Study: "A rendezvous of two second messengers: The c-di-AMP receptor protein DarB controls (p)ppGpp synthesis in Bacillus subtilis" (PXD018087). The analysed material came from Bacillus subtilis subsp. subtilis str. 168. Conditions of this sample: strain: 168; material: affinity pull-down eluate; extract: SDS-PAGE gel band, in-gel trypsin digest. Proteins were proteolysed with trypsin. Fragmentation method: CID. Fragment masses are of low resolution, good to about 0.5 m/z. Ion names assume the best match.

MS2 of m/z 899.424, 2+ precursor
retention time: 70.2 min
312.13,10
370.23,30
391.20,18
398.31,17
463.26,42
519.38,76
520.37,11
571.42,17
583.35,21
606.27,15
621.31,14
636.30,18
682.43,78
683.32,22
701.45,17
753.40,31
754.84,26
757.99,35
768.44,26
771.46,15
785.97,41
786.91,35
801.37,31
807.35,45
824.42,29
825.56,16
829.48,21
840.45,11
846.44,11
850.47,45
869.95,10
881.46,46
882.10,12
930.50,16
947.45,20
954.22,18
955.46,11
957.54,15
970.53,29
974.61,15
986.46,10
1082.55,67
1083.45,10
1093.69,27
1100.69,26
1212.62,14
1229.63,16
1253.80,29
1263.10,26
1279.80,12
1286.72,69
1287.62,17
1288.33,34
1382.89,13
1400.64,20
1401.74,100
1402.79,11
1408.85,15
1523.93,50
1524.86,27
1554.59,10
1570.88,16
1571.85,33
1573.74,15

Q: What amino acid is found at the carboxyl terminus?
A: Arginine (R)

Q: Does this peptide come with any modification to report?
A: Negative.

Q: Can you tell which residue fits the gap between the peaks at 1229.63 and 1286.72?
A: Between the peaks lies a gap of 57.09, matching glycine (G), for which the residue mass is 57.02.

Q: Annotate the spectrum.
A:
y5	682.43
y4	519.38
y11	1286.72
y9	1082.55
y14++	785.97
y6	753.40
y7	824.42
y5 iso1	683.32
y12	1400.64
y3	391.20
y11 iso1	1287.62
b4	398.31
y10	1229.63
y14	1570.88
y7 iso1	825.56
b9-NH3	957.54
b9	974.61
y10-NH3	1212.62
b12	1279.80
y4 iso1	520.37
y9 iso1	1083.45

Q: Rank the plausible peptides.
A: VQGINGFEEAAYQDTR
Confidence: confident, 99%

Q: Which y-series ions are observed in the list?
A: y3, y4, y5, y6, y7, y9, y10, y11, y12 and y14.

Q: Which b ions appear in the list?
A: b4, b9 and b12.